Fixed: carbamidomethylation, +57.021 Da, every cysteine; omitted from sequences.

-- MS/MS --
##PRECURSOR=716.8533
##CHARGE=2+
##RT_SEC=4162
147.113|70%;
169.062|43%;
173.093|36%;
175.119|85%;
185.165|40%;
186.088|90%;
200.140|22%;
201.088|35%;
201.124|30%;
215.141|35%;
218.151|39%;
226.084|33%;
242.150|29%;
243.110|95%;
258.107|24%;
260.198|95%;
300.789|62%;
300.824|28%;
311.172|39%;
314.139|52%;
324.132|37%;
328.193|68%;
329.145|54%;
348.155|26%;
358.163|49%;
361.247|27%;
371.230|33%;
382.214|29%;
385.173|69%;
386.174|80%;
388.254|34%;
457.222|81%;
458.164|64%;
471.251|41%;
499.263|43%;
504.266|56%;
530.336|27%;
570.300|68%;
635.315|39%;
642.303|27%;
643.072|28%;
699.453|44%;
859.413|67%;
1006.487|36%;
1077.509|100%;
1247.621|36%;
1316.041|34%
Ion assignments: 147.113 y1 | 169.062 b2-NH3 | 186.088 b2 | 226.084 b3-NH3 | 242.150 GIA internal | 243.110 b3 | 348.155 y2-NH3 | 635.315 y5 | 859.413 y7 | 1006.487 y8 | 1077.509 y9 | 1247.621 y11
Candidate sequences: {"GQGIAFSHGNVW[Dioxidation]K": 0.85}
Molecular formula: C64H93N19O19 | Calculated monoisotopic mass: 1431.6895 Da | Precursor mass error: +1.8 ppm | Explained intensity: 29% | Bonds covered: 7 of 12 | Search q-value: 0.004 | Protein: Cytochrome P450 2C13, male-specific (Cyp2c13, P20814) | Observed mass: 1431.692 Da | Order taken from the database: G1-Q2, S7-H8, G9-W12

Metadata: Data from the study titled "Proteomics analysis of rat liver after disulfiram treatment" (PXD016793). Sample from Rattus norvegicus. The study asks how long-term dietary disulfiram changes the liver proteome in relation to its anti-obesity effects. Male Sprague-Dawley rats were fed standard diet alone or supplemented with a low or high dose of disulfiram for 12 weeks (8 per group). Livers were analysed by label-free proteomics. Experimental condition: strain: Sprague-Dawley; material: liver; treatment: none (standard diet alone); dose: 0 mg/kg body weight; medium: standard diet; time: 12 weeks. Peptides were generated by digestion with trypsin. For these measurements the instrument was Q Exactive and fragmentation was done by HCD.